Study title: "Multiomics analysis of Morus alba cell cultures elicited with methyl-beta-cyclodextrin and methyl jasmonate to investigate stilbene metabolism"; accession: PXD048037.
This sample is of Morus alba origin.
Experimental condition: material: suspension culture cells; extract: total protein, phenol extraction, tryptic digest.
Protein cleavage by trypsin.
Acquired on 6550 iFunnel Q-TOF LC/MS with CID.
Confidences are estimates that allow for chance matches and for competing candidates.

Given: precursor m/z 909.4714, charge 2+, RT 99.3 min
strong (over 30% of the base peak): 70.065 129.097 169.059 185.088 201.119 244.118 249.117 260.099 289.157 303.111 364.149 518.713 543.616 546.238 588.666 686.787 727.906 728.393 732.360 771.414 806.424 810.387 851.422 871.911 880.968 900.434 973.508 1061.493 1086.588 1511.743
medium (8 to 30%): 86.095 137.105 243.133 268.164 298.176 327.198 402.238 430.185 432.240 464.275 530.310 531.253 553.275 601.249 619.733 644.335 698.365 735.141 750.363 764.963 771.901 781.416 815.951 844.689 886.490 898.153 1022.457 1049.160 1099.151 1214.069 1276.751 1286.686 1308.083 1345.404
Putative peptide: EFSPASLLSELNQIGGR, 99%
Mass error: -2.0 ppm | Matched intensity: 28% | Residues the ladder does not order: E1-F2, P4-A5, S6-L7, E10-L11, Q13-I14, G15-R17
Annotated peaks: 70.065 (Imm-P) | 86.095 (Imm-L/I) | 289.157 (y3) | 364.149 (b3) | 530.310 (y5) | 644.335 (y6) | 727.906 (y14(2+)) | 732.360 (b7) | 771.414 (y15(2+)) | 886.490 (y8) | 973.508 (y9) | 1086.588 (y10) | 1286.686 (y12)